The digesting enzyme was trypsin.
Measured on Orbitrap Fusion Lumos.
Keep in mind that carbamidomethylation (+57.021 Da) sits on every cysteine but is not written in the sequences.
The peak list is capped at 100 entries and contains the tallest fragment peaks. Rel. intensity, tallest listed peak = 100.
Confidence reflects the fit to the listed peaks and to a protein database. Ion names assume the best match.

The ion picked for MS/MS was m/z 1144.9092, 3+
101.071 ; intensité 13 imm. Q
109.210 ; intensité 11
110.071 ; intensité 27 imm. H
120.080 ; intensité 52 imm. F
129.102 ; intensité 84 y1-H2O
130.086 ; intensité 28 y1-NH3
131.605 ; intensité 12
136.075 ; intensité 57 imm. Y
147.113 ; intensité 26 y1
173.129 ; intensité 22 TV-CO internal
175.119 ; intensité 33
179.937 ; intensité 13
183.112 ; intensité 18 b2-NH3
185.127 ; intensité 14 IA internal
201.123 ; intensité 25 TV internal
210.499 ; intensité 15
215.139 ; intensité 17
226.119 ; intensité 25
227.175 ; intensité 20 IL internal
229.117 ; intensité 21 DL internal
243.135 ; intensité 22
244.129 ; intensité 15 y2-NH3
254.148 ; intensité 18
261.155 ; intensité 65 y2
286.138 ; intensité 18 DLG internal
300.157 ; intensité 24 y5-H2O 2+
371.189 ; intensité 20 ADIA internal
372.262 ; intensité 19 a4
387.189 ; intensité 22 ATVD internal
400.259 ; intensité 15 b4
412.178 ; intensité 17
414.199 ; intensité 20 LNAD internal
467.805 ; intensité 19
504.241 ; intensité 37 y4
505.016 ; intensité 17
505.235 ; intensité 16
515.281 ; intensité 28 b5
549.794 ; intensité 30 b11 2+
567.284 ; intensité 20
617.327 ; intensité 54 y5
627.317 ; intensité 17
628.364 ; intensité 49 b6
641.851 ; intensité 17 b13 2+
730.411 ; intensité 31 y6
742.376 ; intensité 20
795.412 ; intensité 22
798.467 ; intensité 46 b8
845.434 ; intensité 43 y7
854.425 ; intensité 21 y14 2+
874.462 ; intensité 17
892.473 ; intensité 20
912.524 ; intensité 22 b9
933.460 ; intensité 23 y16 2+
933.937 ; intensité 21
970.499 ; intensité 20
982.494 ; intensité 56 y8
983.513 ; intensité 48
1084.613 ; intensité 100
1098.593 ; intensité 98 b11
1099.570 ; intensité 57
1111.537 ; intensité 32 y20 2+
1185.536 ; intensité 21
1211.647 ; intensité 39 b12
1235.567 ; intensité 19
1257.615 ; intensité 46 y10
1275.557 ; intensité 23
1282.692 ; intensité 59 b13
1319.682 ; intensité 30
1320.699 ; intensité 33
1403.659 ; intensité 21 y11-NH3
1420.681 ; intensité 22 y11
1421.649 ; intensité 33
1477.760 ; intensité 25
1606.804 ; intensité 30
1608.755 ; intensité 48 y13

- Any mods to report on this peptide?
  Modifications to report: none.

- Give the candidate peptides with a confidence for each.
  KATVDLGLNADIALGDGTVSTYFQHDILNENK [99%]

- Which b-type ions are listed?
  b4, b5, b6, b8, b9, b11, b12 and b13.

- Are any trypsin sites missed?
  No cut occurred after K1, so the count is 1.